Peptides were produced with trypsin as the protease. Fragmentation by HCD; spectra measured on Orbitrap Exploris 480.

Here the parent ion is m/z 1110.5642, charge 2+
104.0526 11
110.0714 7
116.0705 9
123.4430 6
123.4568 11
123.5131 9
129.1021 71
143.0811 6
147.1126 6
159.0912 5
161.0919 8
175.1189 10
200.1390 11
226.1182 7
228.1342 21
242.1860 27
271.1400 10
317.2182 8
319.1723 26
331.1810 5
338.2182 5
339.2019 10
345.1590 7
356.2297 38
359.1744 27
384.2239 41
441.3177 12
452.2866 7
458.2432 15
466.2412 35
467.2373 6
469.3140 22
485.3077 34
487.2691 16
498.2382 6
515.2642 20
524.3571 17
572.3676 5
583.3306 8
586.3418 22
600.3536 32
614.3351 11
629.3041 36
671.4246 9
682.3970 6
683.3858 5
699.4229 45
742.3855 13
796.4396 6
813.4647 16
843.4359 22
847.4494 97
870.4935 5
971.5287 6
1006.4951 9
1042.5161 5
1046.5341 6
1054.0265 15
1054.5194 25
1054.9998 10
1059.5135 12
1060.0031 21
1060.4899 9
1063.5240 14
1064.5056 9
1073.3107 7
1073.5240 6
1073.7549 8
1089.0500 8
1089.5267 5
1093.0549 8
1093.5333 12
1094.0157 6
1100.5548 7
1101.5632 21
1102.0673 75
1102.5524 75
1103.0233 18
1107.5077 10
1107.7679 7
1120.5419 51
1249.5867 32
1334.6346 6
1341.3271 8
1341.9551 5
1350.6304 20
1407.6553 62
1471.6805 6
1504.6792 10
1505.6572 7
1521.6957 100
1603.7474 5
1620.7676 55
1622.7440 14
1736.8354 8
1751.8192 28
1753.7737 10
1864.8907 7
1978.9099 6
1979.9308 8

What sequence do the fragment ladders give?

The precursor has m/z 1110.5642 and charge 2+, which gives a neutral mass of 2219.114 Da.

Starting from water plus a proton (19.018), the y series reads from the C-terminus:
y1 175.1189: +156.1011 = R
y3 319.1723: +144.0534 = a gap that may be G + S (this step gives no order)
y4 466.2412: +147.0689 = F
y5 629.3041: +163.0629 = Y
y6 742.3855: +113.0814 = L/I
y7 843.4359: +101.0504 = T
y8 1006.4951: +163.0592 = Y
y9 1063.5240: +57.0289 = G
y10 1120.5419: +57.0179 = G
y11 1249.5867: +129.0448 = E
y12 1350.6304: +101.0437 = T
y13 1407.6553: +57.0249 = G
y14 1521.6957: +114.0404 = N
y15 1620.7676: +99.0719 = V
y16 1751.8192: +131.0516 = M
y17 1864.8907: +113.0715 = L/I
What remains between the final y ion and the whole peptide (MH+)? 355.23 = residues not identified by this step

b ions in order from the N-terminus, measured from a proton (1.007):
b2 242.1860: +241.1787 = a gap that may be K + L/I (this step gives no order)
b3 356.2297: +114.0437 = N
b4 469.3140: +113.0843 = L/I
b5 600.3536: +131.0396 = M
b6 699.4229: +99.0693 = V
b7 813.4647: +114.0418 = N
b8 870.4935: +57.0288 = G
b9 971.5287: +101.0352 = T

Result: [241.1787]NLMVNGTEGGYTLYF[144.0534]R, incomplete where a mass is shown. Leu and Ile weigh the same, so both are written L.

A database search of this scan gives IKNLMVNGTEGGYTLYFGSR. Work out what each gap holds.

- IK: calculated 241.179, observed 241.1787
- GS: calculated 144.053, observed 144.0534
Its calculated mass is 2219.104 Da, and the precursor gives 2219.114.

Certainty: very strong, 99%
Fragment assignments: 1521.6957 = y14, 1407.6553 = y13, 1620.7676 = y15, 1120.5419 = y10, 699.4229 = b6, 356.2297 = b3, 629.3041 = y5, 466.2412 = y4, 600.3536 = b5, 1249.5867 = y11, 1751.8192 = y16, 242.1860 = b2, 359.1744 = int(NLM), 319.1723 = y3, 1054.5194 = y19²⁺ 13C, 469.3140 = b4, 843.4359 = y7, 228.1342 = int(NL), 1101.5632 = precursor-H2O²⁺, 1350.6304 = y12, 813.4647 = b7, 487.2691 = int(KNLM), 1054.0265 = y19²⁺, 458.2432 = int(NLMV), 1063.5240 = y9, 742.3855 = y6, 441.3177 = a4, 104.0526 = M immonium, 200.1390 = int(NL-CO), 1504.6792 = y14-NH3, 175.1189 = y1, 339.2019 = b3-NH3, 271.1400 = int(VNG), 671.4246 = a6, 1006.4951 = y8, 583.3306 = b5-NH3, 1864.8907 = y17, 452.2866 = b4-NH3, 345.1590 = int(MVN), 682.3970 = b6-NH3, 971.5287 = b9, 796.4396 = b7-NH3, 338.2182 = b3-H2O, 1603.7474 = y15-NH3, 870.4935 = b8